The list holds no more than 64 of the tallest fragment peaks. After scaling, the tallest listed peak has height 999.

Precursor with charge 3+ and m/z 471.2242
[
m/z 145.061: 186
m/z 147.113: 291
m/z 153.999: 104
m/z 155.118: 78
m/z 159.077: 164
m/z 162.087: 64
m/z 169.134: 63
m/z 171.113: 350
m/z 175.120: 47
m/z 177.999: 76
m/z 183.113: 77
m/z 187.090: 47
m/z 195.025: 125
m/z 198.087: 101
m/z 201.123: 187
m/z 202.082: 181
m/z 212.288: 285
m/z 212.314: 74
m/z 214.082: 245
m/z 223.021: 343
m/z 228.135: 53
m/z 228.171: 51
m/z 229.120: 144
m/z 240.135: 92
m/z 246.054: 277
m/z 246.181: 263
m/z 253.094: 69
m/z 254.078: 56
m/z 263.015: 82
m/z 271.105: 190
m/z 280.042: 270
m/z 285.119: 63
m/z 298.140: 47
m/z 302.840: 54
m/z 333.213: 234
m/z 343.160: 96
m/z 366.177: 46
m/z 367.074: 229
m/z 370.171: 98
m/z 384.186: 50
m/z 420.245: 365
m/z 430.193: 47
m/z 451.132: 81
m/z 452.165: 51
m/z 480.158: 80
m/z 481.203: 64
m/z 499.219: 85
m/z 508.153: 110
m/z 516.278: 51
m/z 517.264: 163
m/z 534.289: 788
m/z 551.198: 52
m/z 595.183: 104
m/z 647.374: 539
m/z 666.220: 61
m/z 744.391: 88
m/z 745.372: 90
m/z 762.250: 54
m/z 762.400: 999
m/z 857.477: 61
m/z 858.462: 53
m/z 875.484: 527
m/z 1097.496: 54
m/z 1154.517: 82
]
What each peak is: 145.061 is int SG; 147.113 is y1; 159.077 is int AS; 171.113 is b2; 201.123 is int LD-CO; 202.082 is int NS; 228.135 is int IN; 228.171 is y2-H2O; 229.120 is int LD; 240.135 is b3-H2O; 246.181 is y2; 280.042 is int GC[Cysteinyl]; 333.213 is y3; 343.160 is int DIN; 367.074 is int SGC[Cysteinyl]; 420.245 is y4; 430.193 is int DINS; 451.132 is int C[Cysteinyl]LD; 480.158 is int SGC[Cysteinyl]L; 508.153 is int GC[Cysteinyl]LD; 516.278 is y5-H2O; 517.264 is y5-NH3; 534.289 is y5; 647.374 is y6; 744.391 is y7-H2O; 745.372 is y7-NH3; 762.400 is y7; 857.477 is y8-H2O; 858.462 is y8-NH3; 875.484 is y8; 1097.496 is y9; 1154.517 is y10
First choice: VASGC[Cysteinyl]LDINSSVK
Confidence in the match: fairly confident
Formula: C56H98N16O22S2
Monoisotopic mass: 1410.6483 Da
Share of listed intensity explained: 68%
Bond coverage: 11 of 12
Observed mass: 1410.651 Da

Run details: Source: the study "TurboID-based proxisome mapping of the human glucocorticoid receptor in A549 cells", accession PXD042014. The biological source of the sample is Homo sapiens. Protein cleavage by trypsin. Data were collected with HCD fragmentation on Q Exactive HF.